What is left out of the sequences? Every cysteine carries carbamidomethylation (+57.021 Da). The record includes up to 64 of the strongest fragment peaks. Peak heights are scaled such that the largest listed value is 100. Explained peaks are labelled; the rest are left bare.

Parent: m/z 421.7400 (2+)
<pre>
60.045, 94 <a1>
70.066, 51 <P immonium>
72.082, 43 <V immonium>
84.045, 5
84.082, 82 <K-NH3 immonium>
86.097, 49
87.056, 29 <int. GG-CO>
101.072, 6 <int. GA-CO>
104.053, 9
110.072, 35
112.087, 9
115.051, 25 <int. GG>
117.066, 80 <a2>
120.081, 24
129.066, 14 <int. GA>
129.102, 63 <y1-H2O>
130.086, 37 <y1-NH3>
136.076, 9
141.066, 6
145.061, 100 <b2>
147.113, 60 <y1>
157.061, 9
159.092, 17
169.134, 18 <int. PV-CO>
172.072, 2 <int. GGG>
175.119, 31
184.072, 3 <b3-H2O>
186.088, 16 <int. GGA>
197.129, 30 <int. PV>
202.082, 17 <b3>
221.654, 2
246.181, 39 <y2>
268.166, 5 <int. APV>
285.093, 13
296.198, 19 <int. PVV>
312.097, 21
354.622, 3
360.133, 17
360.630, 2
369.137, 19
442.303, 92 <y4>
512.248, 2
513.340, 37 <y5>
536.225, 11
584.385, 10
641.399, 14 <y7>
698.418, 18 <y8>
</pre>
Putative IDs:
- SGGGAAPVVK (0.99)
Mods: none
Molecular formula: C36H63N11O12
Calculated monoisotopic mass: 841.4658 Da
Precursor error: -0.4 ppm
Intensity explained: 77%
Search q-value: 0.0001
Order taken from the database: S1-G2, G4-A5, P7-V8

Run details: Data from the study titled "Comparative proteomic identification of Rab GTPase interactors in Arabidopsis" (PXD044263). Sample: Arabidopsis thaliana. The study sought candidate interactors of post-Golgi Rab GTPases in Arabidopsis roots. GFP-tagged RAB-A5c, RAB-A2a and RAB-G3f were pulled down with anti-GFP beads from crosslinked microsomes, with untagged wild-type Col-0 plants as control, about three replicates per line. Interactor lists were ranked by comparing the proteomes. Experimental condition: strain: Col-0; material: roots; treatment: naphthyl acetic acid; dose: 5 µM; time: 3 days after treatment (17 days growth); medium: 0.3x Murashige and Skoog, 1% sucrose, liquid; extract: anti-GFP co-immunoprecipitation of crosslinked microsomes. The proteins had been digested by trypsin. Data acquired on Q Exactive.